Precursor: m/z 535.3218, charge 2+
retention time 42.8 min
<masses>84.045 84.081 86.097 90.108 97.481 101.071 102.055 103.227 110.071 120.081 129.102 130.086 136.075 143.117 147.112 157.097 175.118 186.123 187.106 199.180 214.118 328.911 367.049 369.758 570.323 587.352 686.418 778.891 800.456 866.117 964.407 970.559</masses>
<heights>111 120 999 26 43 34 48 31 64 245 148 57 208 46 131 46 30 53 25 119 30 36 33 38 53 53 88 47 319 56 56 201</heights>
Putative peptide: VGINVQQLAK, probability 0.99
Elemental formula: C47H84N14O14
Theoretical neutral mass: 1068.6291 Da
Backbone bonds with an ion: 6 of 9
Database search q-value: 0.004
Peak annotations: Q-NH3 immonium 84.045, K-NH3 immonium 84.081, L/I immonium 86.097, Q immonium 101.071, a2 129.102, y1-NH3 130.086, y1 147.112, b2 157.097, int. NV-CO 186.123, int. NV 214.118, y5-NH3 570.323, y5 587.352, y6 686.418, y7 800.456, y9 970.559

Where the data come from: The sample is from Paramecium tetraurelia. Digestion enzyme: trypsin. The instrument used was timsTOF Pro 2.